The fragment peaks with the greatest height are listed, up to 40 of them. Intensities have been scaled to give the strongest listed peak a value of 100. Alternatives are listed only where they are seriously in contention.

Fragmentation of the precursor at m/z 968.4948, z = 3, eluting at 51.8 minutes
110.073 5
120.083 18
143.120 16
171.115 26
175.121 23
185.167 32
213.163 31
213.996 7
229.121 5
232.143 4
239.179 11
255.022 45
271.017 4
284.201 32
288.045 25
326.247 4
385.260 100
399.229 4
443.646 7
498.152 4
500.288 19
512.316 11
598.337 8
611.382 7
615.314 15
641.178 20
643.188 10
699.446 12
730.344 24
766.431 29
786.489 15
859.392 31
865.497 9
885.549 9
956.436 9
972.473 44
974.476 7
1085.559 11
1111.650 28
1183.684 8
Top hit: AVIVEVSGQAHYTGTASFIIEDDDPLR 90%
Mods: none
Formula: C128H199N33O44
Calculated monoisotopic mass: 2902.4349 Da
Backbone bonds with an ion: 12 of 26
Species: Homo sapiens
Measured neutral mass: 2902.463 Da
Order not fixed by the main ion series: A1-V2, V4-E5, S7-F18, P25-L26
Annotation:
110.073 5 imm(H)
120.083 18 imm(F)
143.120 16 a2
171.115 26 b2
175.121 23 y1
185.167 32 VI-CO internal
213.163 31 VI internal
213.996 7 ?
229.121 5 VE internal
232.143 4 ?
239.179 11 ?
255.022 45 ?
271.017 4 ?
284.201 32 b3
288.045 25 ?
326.247 4 ?
385.260 100 y3
399.229 4 ?
443.646 7 ?
498.152 4 ?
500.288 19 y4
512.316 11 b5
598.337 8 ?
611.382 7 b6
615.314 15 y5
641.178 20 ?
643.188 10 ?
699.446 12 ?
730.344 24 y6
766.431 29 ?
786.489 15 ?
859.392 31 y7
865.497 9 b9-H2O
885.549 9 ?
956.436 9 ?
972.473 44 y8
974.476 7 ?
1085.559 11 y9
1111.650 28 ?
1183.684 8 ?

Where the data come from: This one is from Homo sapiens. enzyme=trypsin. Which fragmentation method? HCD.